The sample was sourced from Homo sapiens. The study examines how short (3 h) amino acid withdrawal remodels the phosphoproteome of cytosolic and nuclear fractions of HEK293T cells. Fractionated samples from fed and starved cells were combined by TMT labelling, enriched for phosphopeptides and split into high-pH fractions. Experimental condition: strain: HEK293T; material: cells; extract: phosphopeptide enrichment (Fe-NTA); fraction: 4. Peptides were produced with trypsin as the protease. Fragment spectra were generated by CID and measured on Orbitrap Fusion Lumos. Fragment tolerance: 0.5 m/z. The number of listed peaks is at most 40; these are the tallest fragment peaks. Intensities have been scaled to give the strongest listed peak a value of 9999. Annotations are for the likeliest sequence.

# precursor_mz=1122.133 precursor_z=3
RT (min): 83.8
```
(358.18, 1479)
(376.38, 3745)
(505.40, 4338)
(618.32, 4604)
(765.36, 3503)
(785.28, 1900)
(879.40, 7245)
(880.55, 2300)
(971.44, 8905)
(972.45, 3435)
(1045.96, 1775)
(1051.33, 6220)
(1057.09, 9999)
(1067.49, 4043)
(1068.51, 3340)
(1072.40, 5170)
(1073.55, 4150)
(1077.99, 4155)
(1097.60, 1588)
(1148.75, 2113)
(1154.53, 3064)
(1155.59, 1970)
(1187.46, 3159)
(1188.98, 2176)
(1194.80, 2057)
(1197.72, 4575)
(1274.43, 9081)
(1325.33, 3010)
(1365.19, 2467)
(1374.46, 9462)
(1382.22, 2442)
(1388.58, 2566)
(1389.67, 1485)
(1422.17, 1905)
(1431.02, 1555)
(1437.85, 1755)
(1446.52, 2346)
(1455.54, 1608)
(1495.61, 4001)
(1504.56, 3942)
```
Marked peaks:
y1 +K[TMT6plex]: 376.38
y2 +E: 505.40
y3 +L: 618.32
y4 +F: 765.36
y5 +N: 879.40
y7 +GM: 1067.49
y8 +S: 1154.53
y15++: 1045.96
y18++ +TDS: 1197.72
y23++: 1455.54
y24++ +P: 1504.56
b1 +[TMT6plex]-Q: 358.18
b5: 785.28
b7 +SV: 971.44
b8 +T: 1072.40
b9 +D: 1187.46
b10 +S: 1274.43
b11 +N: 1388.58
b22++: 1374.46
b23++ +L: 1431.02
b17-H3PO4++: 1057.09
b20-H3PO4++: 1194.80
b22-H2O++: 1365.19
y23-H2O++ or b24-H3PO4++: 1446.52
y5 isotope: 880.55
b7 isotope: 972.45
y7 isotope: 1068.51
b8 isotope: 1073.55
y8 isotope: 1155.59
b11 isotope: 1389.67
Putative IDs:
1. [TMT6plex]-QPSENSVTDSNS[Phospho]DS[Phospho]EDESGMNFLEK[TMT6plex] [tentative]
2. [TMT6plex]-QPSENSVTDS[Phospho]NS[Phospho]DSEDESGMNFLEK[TMT6plex] [speculative]
3. [TMT6plex]-QPSENSVTDS[Phospho]NSDS[Phospho]EDESGMNFLEK[TMT6plex] [speculative]
Too few site-determining ions to place the modification firmly.
Neutral mass: 3363.377 Da